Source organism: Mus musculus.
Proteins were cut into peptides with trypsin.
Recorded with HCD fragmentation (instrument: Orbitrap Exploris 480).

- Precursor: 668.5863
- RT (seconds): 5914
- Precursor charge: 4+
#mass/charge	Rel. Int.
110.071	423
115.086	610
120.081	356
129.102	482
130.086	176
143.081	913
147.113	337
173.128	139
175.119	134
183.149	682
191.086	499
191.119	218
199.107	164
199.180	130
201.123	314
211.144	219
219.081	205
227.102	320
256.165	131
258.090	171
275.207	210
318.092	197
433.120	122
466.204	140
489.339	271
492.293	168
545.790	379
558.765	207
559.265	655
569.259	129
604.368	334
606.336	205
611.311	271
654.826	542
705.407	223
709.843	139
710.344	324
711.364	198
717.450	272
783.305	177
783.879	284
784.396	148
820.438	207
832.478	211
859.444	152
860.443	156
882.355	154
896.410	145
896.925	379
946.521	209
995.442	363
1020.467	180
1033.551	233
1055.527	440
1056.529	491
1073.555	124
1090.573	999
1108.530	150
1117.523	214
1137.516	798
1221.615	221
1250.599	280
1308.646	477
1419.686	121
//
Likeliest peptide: AAIVHNVDSDDLISMGSNDIDTLKK
Posterior probability: 99%
Molecular formula: C112H187N31O42S
Theoretical neutral mass: 2670.3171 Da
Intensity explained: 62%
Backbone bonds with an ion: 19 of 24
Source protein: E3 ubiquitin-protein ligase RNF13 (Rnf13, O54965)
Organism: Mus musculus
Order not shown by the fragments: V4-H5, S9-D11, T22-L23
Annotated peaks:
110.071	Imm-H
115.086	a2
129.102	y1-18
130.086	y1-17
143.081	b2
147.113	y1
173.128	internal-IS-28
191.086	internal-SM-28
201.123	internal-IS
219.081	internal-SM
256.165	b3
275.207	y2
318.092	internal-DSD
433.120	internal-DSDD
466.204	internal-HNVD
489.339	y4
492.293	b5
545.790	y10^2+
569.259	b11^2+
604.368	y5
606.336	b6
611.311	y11^2+
654.826	y12^2+
705.407	b7
711.364	y13^2+
717.450	y6
820.438	b8
832.478	y7
946.521	y8
1033.551	y9
1073.555	y10-17
1090.573	y10
1137.516	b11
1221.615	y11
1250.599	b12
1308.646	y12